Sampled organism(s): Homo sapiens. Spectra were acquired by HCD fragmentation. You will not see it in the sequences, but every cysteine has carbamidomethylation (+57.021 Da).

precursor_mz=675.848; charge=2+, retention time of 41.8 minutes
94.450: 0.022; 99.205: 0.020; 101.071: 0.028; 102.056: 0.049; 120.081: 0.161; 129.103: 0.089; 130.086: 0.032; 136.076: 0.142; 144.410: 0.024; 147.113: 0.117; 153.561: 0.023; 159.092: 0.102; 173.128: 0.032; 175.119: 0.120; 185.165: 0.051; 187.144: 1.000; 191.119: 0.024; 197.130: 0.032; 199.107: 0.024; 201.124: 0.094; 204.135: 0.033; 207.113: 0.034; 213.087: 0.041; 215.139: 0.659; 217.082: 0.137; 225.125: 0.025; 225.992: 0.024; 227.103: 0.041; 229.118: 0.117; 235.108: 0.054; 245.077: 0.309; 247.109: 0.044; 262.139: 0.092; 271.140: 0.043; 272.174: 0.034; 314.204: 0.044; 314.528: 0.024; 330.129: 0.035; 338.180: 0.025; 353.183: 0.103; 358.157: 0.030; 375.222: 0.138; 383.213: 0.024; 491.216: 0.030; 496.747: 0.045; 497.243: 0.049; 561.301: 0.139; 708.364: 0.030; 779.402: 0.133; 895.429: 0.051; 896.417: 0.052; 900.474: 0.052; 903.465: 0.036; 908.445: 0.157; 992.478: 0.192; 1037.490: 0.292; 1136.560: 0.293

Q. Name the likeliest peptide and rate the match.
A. TLVEEAFWIDK
Confidence: 99%

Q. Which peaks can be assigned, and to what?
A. 187.144 -> a2; 215.139 -> b2; 1136.560 -> y9; 1037.490 -> y8; 120.081 -> immonium F; 908.445 -> y7; 561.301 -> y4; 375.222 -> y3; 779.402 -> y6; 229.118 -> internal-VE; 147.113 -> y1; 159.092 -> immonium W; 201.124 -> internal-VE-CO; 262.139 -> y2; 129.103 -> y1-H2O; 102.056 -> immonium E; 314.204 -> b3; 330.129 -> internal-EEA; 197.130 -> b2-H2O; 130.086 -> y1-NH3; 358.157 -> internal-VEE; 708.364 -> y5

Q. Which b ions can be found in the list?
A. b2 and b3.